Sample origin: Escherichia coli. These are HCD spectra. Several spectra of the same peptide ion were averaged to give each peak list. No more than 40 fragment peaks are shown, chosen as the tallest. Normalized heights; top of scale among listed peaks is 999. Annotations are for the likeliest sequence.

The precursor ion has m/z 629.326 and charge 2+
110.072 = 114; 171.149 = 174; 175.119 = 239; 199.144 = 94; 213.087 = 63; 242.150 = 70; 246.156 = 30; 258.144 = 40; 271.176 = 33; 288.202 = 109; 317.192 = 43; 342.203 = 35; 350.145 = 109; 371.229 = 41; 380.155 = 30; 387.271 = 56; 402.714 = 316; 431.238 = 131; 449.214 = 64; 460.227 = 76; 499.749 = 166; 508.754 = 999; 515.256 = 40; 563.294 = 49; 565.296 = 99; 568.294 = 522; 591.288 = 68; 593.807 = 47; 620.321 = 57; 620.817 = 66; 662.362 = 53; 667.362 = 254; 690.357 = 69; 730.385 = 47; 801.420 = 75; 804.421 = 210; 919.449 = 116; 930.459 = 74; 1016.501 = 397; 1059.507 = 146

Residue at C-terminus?
It is arginine (R).

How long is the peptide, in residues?
Peptide length = 12 residues.

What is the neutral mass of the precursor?
1256.637 Da, which is the difference m/z − 1.00728 multiplied by 2.

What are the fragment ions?
110.07: H immonium | 175.12: y_1 | 213.09: int PD | 242.15: b_3 | 246.16: y_2 | 317.19: y_3 | 350.15: int PDH | 402.71: y_7²⁺ | 431.24: y_4 | 449.21: int PDHV | 460.23: y_8²⁺ | 499.75: y_9-H2O²⁺ | 508.75: y_9²⁺ | 563.29: a_6 | 565.30: y_10²⁺ | 568.29: y_5 | 591.29: b_6 | 593.81: y_11²⁺ | 620.32: p-H2O²⁺ | 620.82: p-NH3²⁺ | 662.36: a_7 | 667.36: y_6 | 690.36: b_7 | 804.42: y_7 | 919.45: y_8 | 1016.50: y_9

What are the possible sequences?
{"AGLPDHVHNAAR": 0.99}

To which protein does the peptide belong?
Trimethylamine-N-oxide reductase 1 (torA, P33225), residues 88 to 99.

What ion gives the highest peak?
m/z 508.754: y_9²⁺, the last 9 residues (PDHVHNAAR), charge 2+.

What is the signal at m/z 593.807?
The ion y_11²⁺ gives the peak at m/z 593.807; it corresponds to the last 11 residues (GLPDHVHNAAR), charge 2+.